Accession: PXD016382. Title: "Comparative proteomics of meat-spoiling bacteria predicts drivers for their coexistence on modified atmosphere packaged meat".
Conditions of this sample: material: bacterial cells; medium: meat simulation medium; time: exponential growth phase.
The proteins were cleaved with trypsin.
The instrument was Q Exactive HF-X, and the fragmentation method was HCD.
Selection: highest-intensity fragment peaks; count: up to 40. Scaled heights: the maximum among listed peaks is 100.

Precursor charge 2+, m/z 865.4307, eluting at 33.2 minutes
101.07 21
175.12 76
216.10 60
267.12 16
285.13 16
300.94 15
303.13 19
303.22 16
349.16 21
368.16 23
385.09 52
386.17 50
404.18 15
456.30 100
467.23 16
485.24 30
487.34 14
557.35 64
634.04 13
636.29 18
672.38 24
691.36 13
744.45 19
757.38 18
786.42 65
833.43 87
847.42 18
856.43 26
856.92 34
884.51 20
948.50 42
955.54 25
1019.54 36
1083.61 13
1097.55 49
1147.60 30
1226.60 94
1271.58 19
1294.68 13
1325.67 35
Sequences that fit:
1. YGQSFQAGM[Oxidation]GAEAIKR [99%]
Molecular formula: C74H116N22O24S
Calculated mass: 1728.8254 Da
Explained intensity: 38%
Bond coverage: 9 of 15
Source protein: DNA-directed RNA polymerase subunit beta' (rpoC, P77839)
Species: Brochothrix thermosphacta
Neutral mass: 1728.847 Da
Fragment ions: y1 +R at 175.12, y2 +K at 303.22, y4 +AI at 487.34, y7 +GAE at 744.45, y9 +GM[Oxidation] at 948.50, y10 +A at 1019.54, y11 +Q at 1147.60, y12 +F at 1294.68, y13^2 +S at 691.36, b3 +YGQ at 349.16, y9-CH4SO at 884.51, y10-CH4SO at 955.54, y11-CH4SO at 1083.61, prec-CH4SO^2 at 833.43, prec-H2O^2 at 856.43, prec-NH3^2 at 856.92, imm(Q) at 101.07